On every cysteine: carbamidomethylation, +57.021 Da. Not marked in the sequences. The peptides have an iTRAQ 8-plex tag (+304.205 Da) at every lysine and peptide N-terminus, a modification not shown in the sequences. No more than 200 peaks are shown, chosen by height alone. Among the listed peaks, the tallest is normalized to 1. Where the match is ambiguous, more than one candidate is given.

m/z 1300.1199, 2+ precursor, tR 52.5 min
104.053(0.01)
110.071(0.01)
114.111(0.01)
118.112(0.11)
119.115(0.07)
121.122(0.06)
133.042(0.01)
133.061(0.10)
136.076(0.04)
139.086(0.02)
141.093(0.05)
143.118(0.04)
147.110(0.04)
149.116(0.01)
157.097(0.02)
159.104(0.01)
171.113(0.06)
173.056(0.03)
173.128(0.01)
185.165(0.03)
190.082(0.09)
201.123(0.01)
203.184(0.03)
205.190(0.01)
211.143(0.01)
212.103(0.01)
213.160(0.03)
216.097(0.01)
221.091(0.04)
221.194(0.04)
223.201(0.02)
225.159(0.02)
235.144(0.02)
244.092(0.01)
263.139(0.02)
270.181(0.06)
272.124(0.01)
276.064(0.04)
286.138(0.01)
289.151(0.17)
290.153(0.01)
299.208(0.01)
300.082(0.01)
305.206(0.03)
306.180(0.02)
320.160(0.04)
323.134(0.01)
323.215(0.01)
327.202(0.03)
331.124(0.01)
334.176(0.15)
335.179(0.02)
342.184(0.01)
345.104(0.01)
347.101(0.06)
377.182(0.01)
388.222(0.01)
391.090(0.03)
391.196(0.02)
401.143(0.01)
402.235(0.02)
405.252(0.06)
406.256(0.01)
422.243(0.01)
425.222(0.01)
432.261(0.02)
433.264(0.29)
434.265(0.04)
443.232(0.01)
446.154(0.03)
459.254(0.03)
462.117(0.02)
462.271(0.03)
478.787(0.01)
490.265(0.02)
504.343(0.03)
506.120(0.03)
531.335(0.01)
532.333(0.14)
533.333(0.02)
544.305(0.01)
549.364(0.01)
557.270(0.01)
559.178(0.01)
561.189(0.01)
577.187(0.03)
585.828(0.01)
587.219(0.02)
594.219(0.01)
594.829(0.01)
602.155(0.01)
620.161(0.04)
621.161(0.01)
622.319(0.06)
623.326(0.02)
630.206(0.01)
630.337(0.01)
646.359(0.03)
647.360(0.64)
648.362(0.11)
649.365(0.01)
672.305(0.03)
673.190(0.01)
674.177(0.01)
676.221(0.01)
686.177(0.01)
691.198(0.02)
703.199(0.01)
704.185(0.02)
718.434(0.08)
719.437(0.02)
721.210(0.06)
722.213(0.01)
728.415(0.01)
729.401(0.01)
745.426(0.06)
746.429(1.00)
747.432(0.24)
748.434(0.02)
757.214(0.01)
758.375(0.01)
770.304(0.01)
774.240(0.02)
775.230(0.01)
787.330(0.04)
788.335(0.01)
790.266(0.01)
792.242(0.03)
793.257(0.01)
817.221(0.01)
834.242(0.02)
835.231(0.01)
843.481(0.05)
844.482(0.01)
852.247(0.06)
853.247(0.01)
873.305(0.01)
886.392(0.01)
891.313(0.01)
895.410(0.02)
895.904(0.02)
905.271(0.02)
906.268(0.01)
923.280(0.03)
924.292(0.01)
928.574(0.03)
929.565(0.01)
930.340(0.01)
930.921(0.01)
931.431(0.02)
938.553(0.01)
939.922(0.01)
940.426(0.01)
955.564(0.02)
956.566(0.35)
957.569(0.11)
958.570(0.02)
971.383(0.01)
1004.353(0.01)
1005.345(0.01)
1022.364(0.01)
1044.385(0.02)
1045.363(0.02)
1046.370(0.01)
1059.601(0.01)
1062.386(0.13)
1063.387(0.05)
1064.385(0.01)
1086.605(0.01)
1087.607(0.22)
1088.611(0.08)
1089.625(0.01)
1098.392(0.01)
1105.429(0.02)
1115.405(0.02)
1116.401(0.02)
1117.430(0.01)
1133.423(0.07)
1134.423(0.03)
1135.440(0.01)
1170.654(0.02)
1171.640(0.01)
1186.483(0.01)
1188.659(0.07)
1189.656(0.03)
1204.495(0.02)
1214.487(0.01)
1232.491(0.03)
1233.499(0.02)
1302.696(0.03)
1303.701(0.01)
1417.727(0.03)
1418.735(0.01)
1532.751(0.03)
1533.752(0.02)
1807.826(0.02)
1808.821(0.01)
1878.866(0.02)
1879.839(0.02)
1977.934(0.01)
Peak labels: 133.061 y1 | 190.082 y2 | 289.151 y3 | 402.235 y4 | 459.254 y5 | 622.319 y6 | 433.264 b1 | 532.333 b2 | 647.360 b3 | 746.429 b4 | 843.481 b5 | 956.566 b6 | 1087.607 b7 | 1188.659 b8 | 1302.696 b9 | 1417.727 b10 | 1532.751 b11 | 1807.826 b13 | 1878.866 b14 | 1977.934 b15 | 173.056 y2-17 | 272.124 y3-17 | 630.337 b3-17 | 728.415 b4-18 | 729.401 b4-17 | 938.553 b6-18 | 1170.654 b8-18 | 1171.640 b8-17 | 504.343 a2 | 718.434 a4 | 928.574 a6 | 143.118 internal AV-28 | 157.097 internal VG | 171.113 internal AV | 185.165 internal IV-28 | 211.143 internal PI | 213.160 internal IV | 216.097 internal TN | 221.091 internal YG | 235.144 internal VY-28 | 263.139 internal VY | 270.181 internal GIV | 276.064 internal DC | 286.138 internal DAV | 320.160 internal VYG | 327.202 internal GIVG | 331.124 internal TND | 334.176 internal AVY | 342.184 internal PIM | 345.104 internal NDD | 347.101 internal CDA | 391.090 internal DDC | 391.196 internal AVYG | 443.232 internal PIMT | 506.120 internal DDCD | 557.270 internal PIMTN | 104.053 immonium M | 133.042 immonium C(cam) | 136.076 immonium Y | 114.111 reporter | 118.112 reporter | 119.115 reporter | 121.122 reporter | 290.153 y3 M+1 | 335.179 internal AVY M+1 | 434.265 b1 M+1 | 533.333 b2 M+1 | 623.326 y6 M+1 | 648.362 b3 M+1 | 649.365 b3 M+2 | 719.437 a4 M+1 | 747.432 b4 M+1 | 748.434 b4 M+2 | 844.482 b5 M+1 | 957.569 b6 M+1 | 958.570 b6 M+2 | 1088.611 b7 M+1 | 1189.656 b8 M+1 | 1303.701 b9 M+1 | 1418.735 b10 M+1 | 1533.752 b11 M+1 | 1808.821 b13 M+1
Assignment: QVDVPIMTNDDCDAVYGIVGN
Probability: 99%
Elemental formula: C103[13C]7H175N28[15N]O39S2; Theoretical neutral mass: 2598.2249 Da; Error: +0.1 ppm; Share of listed intensity explained: 71%; Backbone bonds with an ion: 19 of 20; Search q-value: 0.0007; Protein match: Chymotrypsin BII (P36178); Position in protein: 185-205; Neutral mass: 2598.225 Da; Cleavage: one end was not made by the enzyme

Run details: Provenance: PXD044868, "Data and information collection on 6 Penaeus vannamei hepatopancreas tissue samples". The sample under study is from Penaeus vannamei. Recorded for this sample: material: hepatopancreas; treatment: white spot syndrome virus infection; time: 12 h post infection. The protein sample was treated with trypsin for digestion. Mass spectrometer: Q Exactive HF.